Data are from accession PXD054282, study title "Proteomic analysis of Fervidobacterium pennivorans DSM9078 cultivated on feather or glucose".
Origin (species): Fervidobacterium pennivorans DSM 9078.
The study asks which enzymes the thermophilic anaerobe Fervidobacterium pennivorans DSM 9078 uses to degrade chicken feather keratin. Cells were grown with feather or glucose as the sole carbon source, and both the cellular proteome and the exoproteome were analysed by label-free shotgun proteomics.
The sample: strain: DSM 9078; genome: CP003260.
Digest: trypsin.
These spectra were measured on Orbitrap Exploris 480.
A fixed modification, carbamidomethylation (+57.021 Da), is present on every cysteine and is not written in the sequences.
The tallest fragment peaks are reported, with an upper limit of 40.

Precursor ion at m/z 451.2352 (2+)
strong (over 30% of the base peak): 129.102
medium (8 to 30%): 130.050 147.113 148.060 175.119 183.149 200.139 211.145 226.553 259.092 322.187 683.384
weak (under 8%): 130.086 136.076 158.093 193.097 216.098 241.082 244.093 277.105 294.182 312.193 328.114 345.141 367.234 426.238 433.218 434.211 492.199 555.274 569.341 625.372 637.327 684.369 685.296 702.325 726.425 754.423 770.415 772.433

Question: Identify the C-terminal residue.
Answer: E, glutamate.

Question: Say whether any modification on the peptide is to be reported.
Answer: No, none.

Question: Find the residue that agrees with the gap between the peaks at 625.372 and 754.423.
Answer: A residue mass of 129.043, that of glutamate (E), matches the observed gap of 129.051.

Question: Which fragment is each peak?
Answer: 148.060 [y1 +E], 277.105 [y2 +E], 492.199 [y4 +TN], 702.325 [y6 +PI], 200.139 [b2 +AK], 625.372 [b6], 754.423 [b7 +E], 130.050 [y1-H2O], 259.092 [y2-H2O], 685.296 [y6-NH3], 294.182 [internal PIT-H2O], 312.193 [internal PIT], 345.141 [internal TNE], 426.238 [internal PITN]

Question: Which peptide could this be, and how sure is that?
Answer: {"AKPITNEE": "strong, 95%"}

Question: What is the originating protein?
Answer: Glutamate dehydrogenase (Ferpe_1357, H9UD41), residues 284 to 291.

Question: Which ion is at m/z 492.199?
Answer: m/z 492.199 corresponds to y4, i.e. the last 4 residues (TNEE), charge 1+.

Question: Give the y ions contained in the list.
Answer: y1, y2, y4 and y6.

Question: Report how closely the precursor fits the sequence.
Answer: The error is +0.6 ppm, given a calculated m/z of 451.2349.